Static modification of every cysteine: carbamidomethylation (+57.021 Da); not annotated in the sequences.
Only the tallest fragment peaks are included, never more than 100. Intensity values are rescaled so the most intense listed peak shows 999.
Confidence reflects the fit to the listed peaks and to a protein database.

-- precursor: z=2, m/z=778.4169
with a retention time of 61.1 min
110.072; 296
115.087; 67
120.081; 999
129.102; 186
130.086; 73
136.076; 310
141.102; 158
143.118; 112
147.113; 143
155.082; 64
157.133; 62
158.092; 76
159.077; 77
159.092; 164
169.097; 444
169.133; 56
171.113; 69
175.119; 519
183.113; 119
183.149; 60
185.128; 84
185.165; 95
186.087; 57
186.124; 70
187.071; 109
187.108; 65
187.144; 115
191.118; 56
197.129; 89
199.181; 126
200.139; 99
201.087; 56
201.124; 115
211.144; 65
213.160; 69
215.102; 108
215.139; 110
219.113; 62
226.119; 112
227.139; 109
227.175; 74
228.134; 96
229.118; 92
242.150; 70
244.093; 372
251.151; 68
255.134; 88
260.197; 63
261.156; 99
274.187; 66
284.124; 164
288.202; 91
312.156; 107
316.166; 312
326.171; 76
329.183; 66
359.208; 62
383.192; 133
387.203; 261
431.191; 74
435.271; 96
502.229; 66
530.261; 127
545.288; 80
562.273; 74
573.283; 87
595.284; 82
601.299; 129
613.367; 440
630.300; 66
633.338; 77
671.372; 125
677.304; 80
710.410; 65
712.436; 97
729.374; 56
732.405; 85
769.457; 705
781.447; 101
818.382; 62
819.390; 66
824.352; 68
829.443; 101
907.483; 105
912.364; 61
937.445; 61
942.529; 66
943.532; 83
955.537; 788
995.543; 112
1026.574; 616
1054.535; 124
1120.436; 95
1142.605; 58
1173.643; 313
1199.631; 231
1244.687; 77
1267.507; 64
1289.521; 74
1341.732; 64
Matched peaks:
mz,ion
175.119,y1+ +R
274.187,y2+ +V
613.367,y5+ +PEL
712.436,y6+ +V
769.457,y7+ +G
955.537,y8+ +W
1026.574,y9+ +A
1173.643,y10+ +F
1244.687,y11+ +A
1341.732,y12+ +P
671.372,y12++
215.102,b2+ +VD
312.156,b3+ +P
383.192,b4+ +A
530.261,b5+ +F
601.299,b6+ +A
158.092,y1-NH3+
187.108,a2+
141.102,internal PA-CO
169.097,internal PA
169.133,internal VP-CO
185.165,internal LV-CO
191.118,internal AF-CO
197.129,internal VP
213.160,internal LV
219.113,internal AF
284.124,internal DPA
316.166,internal PAF
326.171,internal VPE
387.203,internal PAFA
431.191,internal DPAF
573.283,internal PAFAW
630.300,internal PAFAWG
120.081,imm(F)
159.092,imm(W)
Peptide: VDPAFAWGVPELVR - very high, 99%
Modifications: none
Formula: C74H110N18O19
Backbone bonds with an ion: 10 of 13
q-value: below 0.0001
Source protein: ABC transporter permease (H16_A2257, Q0K9G7)
Residues: 367-380
Residues the ladder does not order: V1-D2, P10-L12

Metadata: Source species: Cupriavidus necator H16. Sample conditions: strain: H16 (DSM 428); genome: GCA_000009285.2; material: whole cells; setting: chemostat steady state; medium: minimal medium, ammonium limitation (fructose carbon source); dilution rate: 0.20 per hour. Peptides were generated by digestion with trypsin. Acquired on Q Exactive HF with HCD.